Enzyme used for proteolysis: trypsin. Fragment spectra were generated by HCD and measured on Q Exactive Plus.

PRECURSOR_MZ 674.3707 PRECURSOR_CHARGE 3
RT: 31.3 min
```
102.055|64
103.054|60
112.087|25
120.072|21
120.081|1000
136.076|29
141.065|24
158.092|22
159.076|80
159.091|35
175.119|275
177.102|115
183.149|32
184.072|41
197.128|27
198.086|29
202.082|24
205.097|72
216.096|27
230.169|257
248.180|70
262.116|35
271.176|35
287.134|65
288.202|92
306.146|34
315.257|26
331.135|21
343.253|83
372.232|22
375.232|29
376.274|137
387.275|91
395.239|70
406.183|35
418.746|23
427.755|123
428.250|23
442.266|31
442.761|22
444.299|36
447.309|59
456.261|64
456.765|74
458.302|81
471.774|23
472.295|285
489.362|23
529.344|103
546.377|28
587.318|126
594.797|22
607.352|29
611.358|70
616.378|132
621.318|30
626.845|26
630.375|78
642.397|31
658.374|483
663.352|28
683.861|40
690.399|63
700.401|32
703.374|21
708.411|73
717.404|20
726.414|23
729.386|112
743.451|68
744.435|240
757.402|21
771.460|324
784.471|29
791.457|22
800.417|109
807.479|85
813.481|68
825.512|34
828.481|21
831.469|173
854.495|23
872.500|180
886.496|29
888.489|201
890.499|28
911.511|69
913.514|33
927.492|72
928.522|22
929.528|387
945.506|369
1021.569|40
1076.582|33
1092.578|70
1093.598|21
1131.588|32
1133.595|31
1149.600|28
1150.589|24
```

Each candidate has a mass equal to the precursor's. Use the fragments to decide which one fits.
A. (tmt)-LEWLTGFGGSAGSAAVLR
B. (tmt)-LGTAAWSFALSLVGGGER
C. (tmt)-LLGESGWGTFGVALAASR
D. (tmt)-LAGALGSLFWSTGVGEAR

A, that is, (tmt)-LEWLTGFGGSAGSAAVLR. Matched b and y ions: 18 for A, 2 for B, 4 for C and 2 for D.

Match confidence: 99%
Identified fragments:
120.081: immonium F
658.374: b3+
929.528: b6+
945.506: y11+
771.460: b4+
472.295: b2+
175.119: y1+
230.169: tag ion
744.435: y8+
888.489: y10+
872.500: b5+
831.469: y9+
616.378: y6+
177.102: int(GF-CO)
529.344: y5+
288.202: y2+
387.275: y3+
343.253: b1+
458.302: y4+
159.076: int(TG)
630.375: a3+
927.492: y11-H2O+
205.097: int(GF)
1092.578: y12+
911.511: b6-H2O+
287.134: int(AGSA)
102.055: immonium E
184.072: int(GGS-H2O)
444.299: a2+
159.091: immonium W
271.176: y2-NH3+
262.116: int(GFG)
306.146: int(TGF)
1131.588: y13-H2O+
198.086: int(GSA-H2O)
1149.600: y13+
216.096: int(GSA)
315.257: a1+
112.087: immonium R-NH3
141.065: int(TG-H2O)
202.082: int(GGS)
854.495: b5-H2O+
158.092: y1-NH3+